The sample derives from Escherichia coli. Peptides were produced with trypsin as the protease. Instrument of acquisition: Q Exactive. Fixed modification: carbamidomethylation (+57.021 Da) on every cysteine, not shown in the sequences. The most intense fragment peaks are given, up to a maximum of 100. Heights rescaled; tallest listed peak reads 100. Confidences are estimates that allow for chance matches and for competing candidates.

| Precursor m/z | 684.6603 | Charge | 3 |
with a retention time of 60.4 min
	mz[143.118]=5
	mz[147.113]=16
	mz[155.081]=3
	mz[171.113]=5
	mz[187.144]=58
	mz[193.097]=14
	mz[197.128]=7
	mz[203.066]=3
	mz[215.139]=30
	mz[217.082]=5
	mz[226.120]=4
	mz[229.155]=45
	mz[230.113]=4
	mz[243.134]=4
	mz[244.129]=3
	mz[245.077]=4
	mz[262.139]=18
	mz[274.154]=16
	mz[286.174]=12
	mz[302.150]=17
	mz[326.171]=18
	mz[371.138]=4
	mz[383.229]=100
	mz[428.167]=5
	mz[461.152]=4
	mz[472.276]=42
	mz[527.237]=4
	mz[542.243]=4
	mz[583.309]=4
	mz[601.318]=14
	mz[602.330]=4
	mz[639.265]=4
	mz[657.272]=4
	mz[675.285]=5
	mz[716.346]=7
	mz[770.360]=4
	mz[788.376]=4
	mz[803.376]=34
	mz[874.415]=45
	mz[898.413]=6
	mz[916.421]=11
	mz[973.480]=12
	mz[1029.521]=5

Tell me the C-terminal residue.
Residue: lysine (K).

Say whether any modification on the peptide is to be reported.
No reportable modification.

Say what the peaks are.
147.113 → y1
262.139 → y2
472.276 → y4
601.318 → y5
716.346 → y6
803.376 → y7
874.415 → y8
973.480 → y9
215.139 → b2
675.285 → b6
916.421 → b9
244.129 → y2-H2O
583.309 → y5-H2O
197.128 → b2-H2O
542.243 → b5-H2O
657.272 → b6-H2O
770.360 → b7-H2O
898.413 → b9-H2O
187.144 → a2
143.118 → int(VA-CO)
171.113 → int(VA)
203.066 → int(SD)
217.082 → int(TD)
245.077 → int(DE)
326.171 → int(PLD)
461.152 → int(TDED)

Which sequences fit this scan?
TLTDEDIAGYVASDEPLDK (confidence 99%)

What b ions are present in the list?
b2, b6 and b9.

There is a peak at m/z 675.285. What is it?
At m/z 675.285 the ion is b6, which denotes the first 6 residues (TLTDED), charge 1+.

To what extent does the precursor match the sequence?
From the calculated m/z, 684.6600, an error of +0.4 ppm follows.

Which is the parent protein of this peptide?
dTTP/UTP pyrophosphatase (yhdE, P25536), residues 128 to 146.